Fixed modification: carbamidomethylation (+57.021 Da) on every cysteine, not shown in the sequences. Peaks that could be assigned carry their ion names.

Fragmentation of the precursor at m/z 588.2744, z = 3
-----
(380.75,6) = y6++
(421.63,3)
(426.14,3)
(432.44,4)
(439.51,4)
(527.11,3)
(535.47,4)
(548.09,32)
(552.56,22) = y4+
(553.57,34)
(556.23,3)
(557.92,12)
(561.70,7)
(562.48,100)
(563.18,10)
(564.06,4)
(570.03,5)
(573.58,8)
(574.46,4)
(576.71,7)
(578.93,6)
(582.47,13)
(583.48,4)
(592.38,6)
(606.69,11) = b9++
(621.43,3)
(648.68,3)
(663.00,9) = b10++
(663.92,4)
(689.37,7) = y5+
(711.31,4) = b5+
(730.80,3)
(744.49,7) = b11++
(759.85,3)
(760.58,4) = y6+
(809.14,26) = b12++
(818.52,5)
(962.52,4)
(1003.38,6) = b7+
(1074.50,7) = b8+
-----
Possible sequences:
1. YFRDEYEAHIYEK [confident]
Elemental formula: C82H111N19O25
Error: +0.9 ppm
Matched intensity: 27%
Backbone bonds with an ion: 7 of 12
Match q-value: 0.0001
Protein's organism: Eubacterium limosum
Observed mass: 1761.801 Da
Order not shown by the fragments: Y1-E5, Y6-E7

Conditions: The biological source of the sample is Eubacterium limosum. Sample details: strain: ATCC 8486; genome: CP019962.1; material: cells; treatment: gamma-butyrobetaine as growth substrate; dose: 50 mM; medium: defined anaerobic low salt medium. Proteins were digested with trypsin. Instrument = Orbitrap Fusion. MS2 resolution: low (0.5 m/z tolerance).